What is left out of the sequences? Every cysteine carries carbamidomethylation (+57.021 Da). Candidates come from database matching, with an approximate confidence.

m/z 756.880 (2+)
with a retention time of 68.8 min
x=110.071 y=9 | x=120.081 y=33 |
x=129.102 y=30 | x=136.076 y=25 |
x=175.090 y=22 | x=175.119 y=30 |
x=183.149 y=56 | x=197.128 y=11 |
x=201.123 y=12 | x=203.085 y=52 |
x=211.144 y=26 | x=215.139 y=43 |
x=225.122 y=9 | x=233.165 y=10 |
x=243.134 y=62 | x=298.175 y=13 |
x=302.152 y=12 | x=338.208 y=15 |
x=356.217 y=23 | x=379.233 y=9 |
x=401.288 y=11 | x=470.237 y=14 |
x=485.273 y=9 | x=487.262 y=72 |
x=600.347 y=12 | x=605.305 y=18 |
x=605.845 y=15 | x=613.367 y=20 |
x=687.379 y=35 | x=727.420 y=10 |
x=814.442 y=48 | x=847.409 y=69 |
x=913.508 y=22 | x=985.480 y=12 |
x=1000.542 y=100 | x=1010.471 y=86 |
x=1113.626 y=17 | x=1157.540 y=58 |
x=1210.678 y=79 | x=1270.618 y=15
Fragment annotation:
y1 175.119
y4 487.262
y5 600.347
y6 687.379
y7 847.409
y8 1010.471
y9 1157.540
y10 1270.618
b2 243.134
b3 356.217
y4-NH3 470.237
b2-H2O 225.122
b3-H2O 338.208
b4-H2O 485.273
a2 215.139
internal LP-CO 183.149
internal SL 201.123
internal LP 211.144
internal SLP 298.175
immonium F 120.081
immonium Y 136.076
Shortlist:
- ELLFYCSLPQSR | 99%
Modified residues: only the fixed ones
Formula: C68H105N17O20S
Matched intensity: 59%
Cleavages seen: 8 of 11
Protein match: Alpha-1-syntrophin (Snta1, Q61234)
Neutral mass: 1511.745 Da
Stretches of unproven order: E1-L2, P9-S11

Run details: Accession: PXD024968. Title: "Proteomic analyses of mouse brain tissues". The sample was taken from Mus musculus. Enzyme: trypsin. Measured on Q Exactive HF (HCD).